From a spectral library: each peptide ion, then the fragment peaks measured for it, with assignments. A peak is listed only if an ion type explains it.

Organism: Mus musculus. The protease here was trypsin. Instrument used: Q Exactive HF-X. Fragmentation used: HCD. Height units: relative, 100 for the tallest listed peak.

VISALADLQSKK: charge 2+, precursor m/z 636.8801
101.071,19 (Q immonium)
129.102,44 (y1-H2O)
130.086,12 (y1-NH3)
147.113,19 (y1)
159.077,10 (internal SA)
185.165,100 (a2)
201.123,10 (internal IS)
213.159,39 (b2)
214.154,27 (internal LQ-CO)
229.119,7 (internal DL)
242.149,10 (internal LQ)
272.161,11 (internal ISA)
300.190,9 (b3)
353.218,13 (b4-H2O)
371.230,13 (b4)
490.296,8 (y4)
530.802,19 (y10++)
603.384,9 (y5)
718.398,22 (y6)
789.442,45 (y7)
902.521,21 (y8)
973.556,11 (y9)
1060.598,79 (y10)
Certainty: secure

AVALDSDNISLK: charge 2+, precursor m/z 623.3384
86.097,59 (L/I immonium)
87.056,5 (N immonium)
129.102,39 (y1-H2O)
130.086,14 (y1-NH3)
143.118,100 (a2)
147.113,24 (y1)
157.133,34 (internal AL-CO)
171.113,83 (b2)
185.128,15 (internal AL)
200.139,8 (internal NI-CO)
201.124,7 (internal IS)
228.135,8 (internal NI)
242.150,69 (b3)
347.227,18 (y3)
574.353,13 (y5)
689.385,6 (y6)
776.414,26 (y7)
891.442,61 (y8)
1004.528,23 (y9)
1075.571,40 (y10)
Certainty: secure

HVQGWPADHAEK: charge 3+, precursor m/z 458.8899
110.071,94 (H immonium)
129.102,83 (y1-H2O)
130.086,27 (y1-NH3)
141.102,9 (internal PA-CO)
147.113,36 (y1)
159.076,15 (internal AD-CO)
159.091,100 (W immonium)
169.097,8 (internal PA)
187.071,12 (internal AD)
209.103,8 (internal HA)
209.139,38 (a2)
237.134,61 (b2)
244.108,17 (internal GW)
258.145,8 (y2-H2O)
304.651,11 (b5++)
324.130,11 (internal ADH)
347.184,25 (b3-H2O)
365.193,8 (b3)
384.187,51 (y7++)
421.180,13 (internal PADH)
422.214,43 (b4)
484.251,25 (y4)
492.218,17 (internal PADHA)
580.299,24 (a5)
599.274,20 (y5)
608.293,31 (b5)
621.261,16 (internal PADHAE)
670.314,27 (y6)
767.368,71 (y7)
Certainty: secure

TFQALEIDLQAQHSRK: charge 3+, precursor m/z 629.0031
130.087,6 (y1-NH3)
147.113,10 (y1)
157.134,7 (internal AL-CO)
172.107,5 (internal QA-CO)
185.129,12 (internal AL)
200.103,8 (internal QA)
215.139,6 (internal LE-CO)
221.129,100 (a2)
243.134,10 (internal LE)
249.123,17 (b2)
296.161,6 (internal ALE-H2O)
313.187,8 (internal QAL)
314.170,6 (internal ALE)
377.181,10 (b3)
390.247,9 (y3)
448.217,8 (b4)
484.275,14 (y8++)
527.309,13 (y4)
541.790,13 (y9++)
598.331,25 (y10++)
653.844,9 (y11-H2O++)
655.365,11 (y5)
662.853,22 (y11++)
719.394,28 (y12++)
726.398,23 (y6)
745.904,5 (y13-H2O++)
746.396,8 (y13-NH3++)
754.913,44 (y13++)
809.938,13 (y14-H2O++)
810.432,35 (y14-NH3++)
818.944,22 (y14++)
854.460,18 (y7)
967.545,12 (y8)
1082.572,22 (y9)
1195.653,9 (y10)
1324.697,6 (y11)
Certainty: secure

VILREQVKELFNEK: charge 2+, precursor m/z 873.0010
120.081,20 (F immonium)
129.103,45 (y1-H2O)
130.087,12 (y1-NH3)
147.113,13 (y1)
258.148,17 (y2-H2O)
276.156,17 (y2)
373.174,16 (y3-NH3)
390.199,52 (y3)
537.272,33 (y4)
650.353,25 (y5)
735.427,16 (b12++)
779.396,17 (y6)
799.951,25 (b13++)
838.524,71 (b7)
863.994,31 (precursor-H2O++)
864.487,100 (precursor-NH3++)
907.480,15 (y7)
966.609,39 (b8)
1095.654,38 (b9)
1208.745,31 (b10)
1355.811,25 (b11)
Certainty: secure